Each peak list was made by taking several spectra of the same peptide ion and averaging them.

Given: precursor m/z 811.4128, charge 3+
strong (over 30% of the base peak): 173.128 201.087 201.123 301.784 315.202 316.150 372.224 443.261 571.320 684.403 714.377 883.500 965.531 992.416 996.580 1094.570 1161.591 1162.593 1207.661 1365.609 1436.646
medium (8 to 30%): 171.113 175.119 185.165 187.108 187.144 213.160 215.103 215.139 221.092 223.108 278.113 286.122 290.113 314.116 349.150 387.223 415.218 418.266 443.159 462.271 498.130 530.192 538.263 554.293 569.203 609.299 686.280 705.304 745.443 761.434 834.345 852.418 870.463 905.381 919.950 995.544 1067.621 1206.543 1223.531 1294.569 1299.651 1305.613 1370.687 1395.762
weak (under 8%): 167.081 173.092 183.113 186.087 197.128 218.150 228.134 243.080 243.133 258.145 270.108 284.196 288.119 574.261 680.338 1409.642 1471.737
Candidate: Q[Gln->pyro-Glu]MAESGVTLHADAAALAQLQAGPAK 0.99
Mods: cyclisation to pyroglutamate on Q1
Interpreted peaks: 201.123 y2-NH3, 218.150 y2, 243.080 b2, 258.145 internal-GVT, 270.108 internal-AES-H2O, 286.122 a3, 288.119 internal-AES, 314.116 b3, 315.202 y3, 372.224 y4, 443.159 b4, 443.261 y5, 530.192 b5, 554.293 y6-NH3, 569.203 b6-H2O, 571.320 y6, 684.403 y7, 686.280 b7, 883.500 y9, 995.544 y21++, 996.580 y10, 1067.621 y11, 1223.531 b12, 1294.569 b13, 1365.609 b14, 1395.762 y15, 1436.646 b15

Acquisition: Material from Escherichia coli was analysed. Fragmentation = HCD.